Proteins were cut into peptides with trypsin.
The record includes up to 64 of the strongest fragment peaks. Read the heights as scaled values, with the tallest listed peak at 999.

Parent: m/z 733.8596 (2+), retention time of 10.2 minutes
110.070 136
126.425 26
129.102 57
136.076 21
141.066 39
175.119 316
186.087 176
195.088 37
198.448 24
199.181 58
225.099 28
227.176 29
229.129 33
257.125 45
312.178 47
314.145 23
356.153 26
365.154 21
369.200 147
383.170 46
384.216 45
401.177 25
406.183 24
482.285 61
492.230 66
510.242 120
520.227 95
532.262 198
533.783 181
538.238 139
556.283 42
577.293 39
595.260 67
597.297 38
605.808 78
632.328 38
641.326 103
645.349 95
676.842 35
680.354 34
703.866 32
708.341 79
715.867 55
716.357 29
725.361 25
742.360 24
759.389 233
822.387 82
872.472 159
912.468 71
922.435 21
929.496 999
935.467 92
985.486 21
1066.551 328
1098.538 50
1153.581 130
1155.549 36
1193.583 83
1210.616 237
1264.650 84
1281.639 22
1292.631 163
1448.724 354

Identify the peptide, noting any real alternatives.
GGAAGSHGLNIYGHR
Certainty: strong

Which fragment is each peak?
175.119 → y1
312.178 → y2
369.200 → y3
532.262 → y4
645.349 → y5
759.389 → y6
872.472 → y7
929.496 → y8
1066.551 → y9
533.783 → y9 2+
1153.581 → y10
577.293 → y10 2+
1210.616 → y11
605.808 → y11 2+
1281.639 → y12
641.326 → y12 2+
676.842 → y13 2+
186.087 → b3
257.125 → b4
314.145 → b5
401.177 → b6
538.238 → b7
595.260 → b8
708.341 → b9
822.387 → b10
935.467 → b11
1098.538 → b12
1155.549 → b13
1292.631 → b14
742.360 → y6-NH3
912.468 → y8-NH3
1193.583 → y11-NH3
597.297 → y11-NH3 2+
632.328 → y12-H2O 2+
383.170 → b6-H2O
520.227 → b7-H2O
229.129 → a4
510.242 → a7
725.361 → precursor-NH3 2+
195.088 → HG internal
225.099 → SH internal
110.070 → H immonium
136.076 → Y immonium

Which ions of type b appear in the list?
b3, b4, b5, b6, b7, b8, b9, b10, b11, b12, b13 and b14.